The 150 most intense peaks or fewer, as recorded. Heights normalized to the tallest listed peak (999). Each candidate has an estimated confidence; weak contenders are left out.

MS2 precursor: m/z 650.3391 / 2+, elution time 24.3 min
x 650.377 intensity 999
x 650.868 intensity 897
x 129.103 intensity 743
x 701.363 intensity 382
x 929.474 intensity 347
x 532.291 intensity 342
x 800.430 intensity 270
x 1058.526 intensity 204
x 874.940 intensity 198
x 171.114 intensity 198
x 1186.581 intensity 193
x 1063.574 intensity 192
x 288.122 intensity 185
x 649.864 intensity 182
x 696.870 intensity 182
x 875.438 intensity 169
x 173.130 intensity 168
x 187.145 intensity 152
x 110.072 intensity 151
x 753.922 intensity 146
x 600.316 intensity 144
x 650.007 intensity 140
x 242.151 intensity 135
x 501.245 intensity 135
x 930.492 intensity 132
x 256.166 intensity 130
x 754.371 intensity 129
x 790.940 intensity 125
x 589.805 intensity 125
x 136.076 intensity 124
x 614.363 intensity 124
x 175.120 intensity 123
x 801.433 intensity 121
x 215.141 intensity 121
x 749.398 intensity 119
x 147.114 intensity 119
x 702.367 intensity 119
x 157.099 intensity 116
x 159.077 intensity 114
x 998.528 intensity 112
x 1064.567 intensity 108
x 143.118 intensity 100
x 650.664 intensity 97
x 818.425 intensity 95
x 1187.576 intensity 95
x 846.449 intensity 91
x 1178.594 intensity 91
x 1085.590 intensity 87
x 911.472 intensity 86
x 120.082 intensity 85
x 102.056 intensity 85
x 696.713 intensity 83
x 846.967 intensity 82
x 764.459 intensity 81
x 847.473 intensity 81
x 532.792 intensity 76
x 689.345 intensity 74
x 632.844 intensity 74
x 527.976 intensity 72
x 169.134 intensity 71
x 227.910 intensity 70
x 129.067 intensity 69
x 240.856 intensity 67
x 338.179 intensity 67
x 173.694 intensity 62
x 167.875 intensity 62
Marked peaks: [(102.056, "E immonium"), (136.076, "Y immonium"), (143.118, "a2"), (171.114, "b2"), (175.120, "y1"), (242.151, "b3"), (338.179, "y2"), (501.245, "y3"), (600.316, "y4"), (701.363, "y5"), (702.367, "y5 M+1"), (800.430, "y6"), (801.433, "y6 M+1"), (911.472, "y7-H2O"), (929.474, "y7"), (1058.526, "y8"), (1186.581, "y10"), (1187.576, "y10 M+1")]
Assignment: LGAEEVTVYYR
Est. probability: 99%
Also possible: n/a
Chemical formula: C59H90N14O19 | Monoisotopic mass: 1298.6507 Da | Precursor mass error: +10.0 ppm | Intensity explained: 27% | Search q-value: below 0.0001 | Protein's organism: Acididesulfobacillus acetoxydans

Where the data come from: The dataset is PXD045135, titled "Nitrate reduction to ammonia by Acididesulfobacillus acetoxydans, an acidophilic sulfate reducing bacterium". The sample was sourced from Acididesulfobacillus acetoxydans. The sample: strain: DSM 29876; material: cells; medium: anoxic basal medium with glycerol and yeast extract; time: mid-exponential phase; treatment: sulfate as electron acceptor (20 mM sulfate). Proteins were proteolysed with trypsin. Precursors were fragmented using HCD; instrument: Orbitrap Exploris 480.